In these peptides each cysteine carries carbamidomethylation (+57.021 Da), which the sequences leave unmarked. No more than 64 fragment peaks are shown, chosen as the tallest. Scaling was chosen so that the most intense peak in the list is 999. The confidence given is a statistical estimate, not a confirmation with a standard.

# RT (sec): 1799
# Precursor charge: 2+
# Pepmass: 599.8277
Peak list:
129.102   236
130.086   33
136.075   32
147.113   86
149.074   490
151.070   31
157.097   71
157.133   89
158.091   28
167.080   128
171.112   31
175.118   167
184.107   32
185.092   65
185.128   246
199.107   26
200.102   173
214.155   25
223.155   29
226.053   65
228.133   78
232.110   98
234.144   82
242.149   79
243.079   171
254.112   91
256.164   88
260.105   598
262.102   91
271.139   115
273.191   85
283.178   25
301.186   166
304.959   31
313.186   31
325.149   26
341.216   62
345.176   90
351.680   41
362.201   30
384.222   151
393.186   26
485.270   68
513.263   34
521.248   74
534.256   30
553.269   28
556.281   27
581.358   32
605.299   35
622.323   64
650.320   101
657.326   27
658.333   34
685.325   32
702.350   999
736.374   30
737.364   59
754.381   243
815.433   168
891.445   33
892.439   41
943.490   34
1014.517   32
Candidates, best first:
#1 LAAQLPASSQGR	high
Mass error: -4.8 ppm
Bonds covered: 7 of 11
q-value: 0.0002
Protein match: Protein lin-28 homolog B (Lin28b, Q45KJ6)
Ion assignments:
157.133  a2
158.091  y1-NH3
175.118  y1
185.128  b2
256.164  b3
271.139  internal AAQ
313.186  internal AQL
351.680  y7^2+
384.222  b4
534.256  y5
605.299  y6
685.325  y7-NH3
702.350  y7
815.433  y8
943.490  y9
Further peaks fit a co-eluting peptide: MQMPSSAGLHPTGHQSK (3+, m/z 598.62): y1 147.113, y2 234.144, b2 260.105, y3 362.201, y5 556.281, y6 657.326, y7 754.381, y8 891.445

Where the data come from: The sample material stems from Mus musculus. Cleavage enzyme: trypsin. Precursors were fragmented using HCD; instrument: Q Exactive HF.